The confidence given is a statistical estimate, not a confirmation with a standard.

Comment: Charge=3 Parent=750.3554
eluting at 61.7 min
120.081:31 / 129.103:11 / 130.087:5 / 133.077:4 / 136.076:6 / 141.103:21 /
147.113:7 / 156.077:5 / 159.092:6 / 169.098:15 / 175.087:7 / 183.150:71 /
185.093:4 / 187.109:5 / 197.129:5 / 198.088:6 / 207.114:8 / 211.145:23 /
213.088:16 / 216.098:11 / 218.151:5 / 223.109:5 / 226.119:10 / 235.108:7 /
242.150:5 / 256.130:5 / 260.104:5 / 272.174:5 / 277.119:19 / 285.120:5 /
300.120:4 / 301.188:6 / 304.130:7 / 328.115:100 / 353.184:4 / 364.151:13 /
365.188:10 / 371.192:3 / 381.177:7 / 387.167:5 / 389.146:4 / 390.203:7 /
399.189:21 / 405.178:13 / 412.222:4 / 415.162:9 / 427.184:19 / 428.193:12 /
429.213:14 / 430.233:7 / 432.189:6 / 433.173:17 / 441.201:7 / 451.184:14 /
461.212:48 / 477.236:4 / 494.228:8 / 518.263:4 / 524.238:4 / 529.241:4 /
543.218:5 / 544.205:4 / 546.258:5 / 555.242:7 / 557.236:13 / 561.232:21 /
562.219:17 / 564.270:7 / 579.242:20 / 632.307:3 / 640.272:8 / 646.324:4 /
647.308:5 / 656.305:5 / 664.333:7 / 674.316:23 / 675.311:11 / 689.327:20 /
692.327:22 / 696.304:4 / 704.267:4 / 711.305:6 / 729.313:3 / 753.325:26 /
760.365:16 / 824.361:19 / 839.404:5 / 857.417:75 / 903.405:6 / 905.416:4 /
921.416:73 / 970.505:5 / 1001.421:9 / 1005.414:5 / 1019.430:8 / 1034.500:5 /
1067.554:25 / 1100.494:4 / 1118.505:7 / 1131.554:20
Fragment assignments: {"328.115": "PDD internal", "857.417": "y8-CH4SO", "921.416": "y8", "461.212": "y8^2", "120.081": "Imm-F", "753.325": "y6", "1067.554": "y10-CH4SO", "674.316": "b6-H2O", "692.327": "b6", "561.232": "b5-H2O", "579.242": "b5", "1131.554": "y10", "689.327": "y6-CH4SO", "824.361": "y7", "427.184": "PDDV internal", "433.173": "b4-NH3", "562.219": "b5-NH3", "760.365": "y7-CH4SO", "429.213": "y8-CH4SO^2", "451.184": "SSFE internal", "364.151": "SFE internal", "557.236": "PAGW(ox)E internal", "428.193": "PAGW(ox) internal", "129.103": "y1-H2O", "216.098": "b2", "365.188": "y3", "226.119": "PAG internal", "1001.421": "b9-H2O", "1019.430": "b9", "494.228": "y4", "147.113": "y1", "430.233": "y4-CH4SO", "441.201": "IPDD internal", "1118.505": "b10", "664.333": "a6", "390.203": "FEI internal", "903.405": "y8-H2O", "432.189": "b4-H2O", "159.092": "Imm-W", "198.088": "b2-H2O", "301.188": "y3-CH4SO", "970.505": "y9-CH4SO", "1034.500": "y9", "285.120": "b3-H2O", "130.087": "y1-NH3", "218.151": "y2", "1100.494": "b10-H2O", "389.146": "GW(ox)E internal", "524.238": "PDDVP internal", "477.236": "SFEI internal", "696.304": "y5", "632.307": "y5-CH4SO"}
Top hit: QSSFEIPDDVPLPAGW(ox)EM(ox)AK
Chance of being right: 0.90
Mods: oxidation on W16 and oxidation on M18
Molecular formula: C100H149N23O34S
Mass error: +3.8 ppm
Intensity explained: 67%
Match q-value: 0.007
Protein: Transcriptional coactivator YAP1 (YAP1, P46937)
Species: Homo sapiens
Residues whose order the peaks leave open: Q1-S2, S3-E5, P7-D9

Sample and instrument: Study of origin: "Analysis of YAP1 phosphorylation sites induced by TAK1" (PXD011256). The analysed material came from Homo sapiens. Sample details: strain: HEK293T; material: cells; genotype: Flag-YAP with HA-TAK1 kinase-dead overexpression; extract: anti-Flag immunoprecipitate (YAP). Enzyme: trypsin. Instrument = LTQ Orbitrap Elite; fragmentation = HCD.